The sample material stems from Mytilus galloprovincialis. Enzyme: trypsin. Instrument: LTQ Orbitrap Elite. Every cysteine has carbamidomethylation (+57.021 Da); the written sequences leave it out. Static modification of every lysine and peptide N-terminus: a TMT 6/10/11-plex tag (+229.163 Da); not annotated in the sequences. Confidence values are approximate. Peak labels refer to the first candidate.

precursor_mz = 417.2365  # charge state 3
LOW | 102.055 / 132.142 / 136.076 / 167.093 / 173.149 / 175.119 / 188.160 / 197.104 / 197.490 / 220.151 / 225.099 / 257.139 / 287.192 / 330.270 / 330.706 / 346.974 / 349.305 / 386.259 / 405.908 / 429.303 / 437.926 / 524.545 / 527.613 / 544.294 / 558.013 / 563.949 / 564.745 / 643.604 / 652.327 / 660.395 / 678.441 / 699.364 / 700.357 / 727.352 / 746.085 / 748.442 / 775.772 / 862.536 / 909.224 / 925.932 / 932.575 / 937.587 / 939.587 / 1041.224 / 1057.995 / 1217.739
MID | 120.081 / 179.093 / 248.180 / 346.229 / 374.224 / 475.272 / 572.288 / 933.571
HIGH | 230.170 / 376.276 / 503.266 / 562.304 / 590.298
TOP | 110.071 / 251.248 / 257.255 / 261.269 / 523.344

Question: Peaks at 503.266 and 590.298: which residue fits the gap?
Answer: Difference 87.032, in line with serine (S) (residue mass 87.032).

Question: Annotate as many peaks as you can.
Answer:
376.276	y1+
523.344	y2+
330.706	y3++
287.192	b1+
374.224	b2+
503.266	b3+
590.298	b4+
727.352	b5+
572.288	b4-H2O+
346.229	a2+
475.272	a3+
562.304	a4+
699.364	a5+
197.104	int(SH-CO)
225.099	int(SH)
102.055	Imm-E
110.071	Imm-H
120.081	Imm-F
230.170	tag ion

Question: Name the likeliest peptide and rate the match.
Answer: GSESHFK
Assignment confidence: confident, 99%
Not ruled out: -

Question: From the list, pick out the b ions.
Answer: b1, b2, b3, b4 and b5.